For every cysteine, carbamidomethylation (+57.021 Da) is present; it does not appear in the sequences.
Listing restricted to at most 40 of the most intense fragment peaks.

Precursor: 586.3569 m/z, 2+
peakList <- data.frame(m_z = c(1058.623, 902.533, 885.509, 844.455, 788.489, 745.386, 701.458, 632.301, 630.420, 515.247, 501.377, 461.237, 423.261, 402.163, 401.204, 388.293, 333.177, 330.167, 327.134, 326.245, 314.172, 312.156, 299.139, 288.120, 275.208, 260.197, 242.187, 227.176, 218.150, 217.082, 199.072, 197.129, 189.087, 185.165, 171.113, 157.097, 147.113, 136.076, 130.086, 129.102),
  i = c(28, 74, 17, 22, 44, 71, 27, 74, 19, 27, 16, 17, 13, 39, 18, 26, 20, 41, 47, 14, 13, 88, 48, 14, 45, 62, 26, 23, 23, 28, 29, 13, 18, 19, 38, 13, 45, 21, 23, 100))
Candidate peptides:
1. LGVNSAEIIKK: near certain
Modifications: none
Chemical formula: C52H94N14O16
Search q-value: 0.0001
Protein: Translation initiation factor IF-2 (infB, Q8R5Z1)
Neutral mass: 1170.699 Da
Order not fixed by the main ion series: none
Ion assignments:
y(1)-H2O	129.10
y(1)-NH3	130.09
y(1)	147.11
b(2)	171.11
a(3)	242.19
y(2)	275.21
SAE internal	288.12
AEI internal	314.17
y(3)	388.29
SAEI internal	401.20
NSAE internal	402.16
y(4)	501.38
y(5)	630.42
y(6)	701.46
y(7)	788.49
y(8)-NH3	885.51
y(8)	902.53
y(10)	1058.62

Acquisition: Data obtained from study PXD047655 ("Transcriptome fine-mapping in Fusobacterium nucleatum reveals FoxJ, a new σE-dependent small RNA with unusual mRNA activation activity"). The sample material stems from Fusobacterium nucleatum subsp. nucleatum ATCC 23726. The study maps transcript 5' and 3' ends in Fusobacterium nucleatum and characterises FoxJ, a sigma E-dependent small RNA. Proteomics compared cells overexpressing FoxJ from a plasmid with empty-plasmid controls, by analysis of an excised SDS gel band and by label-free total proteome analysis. Sample conditions: strain: ATCC 23726; material: cells; genome: NZ_CP028109.1. Peptides were produced with trypsin as the protease. Data were collected with HCD fragmentation on Orbitrap Fusion.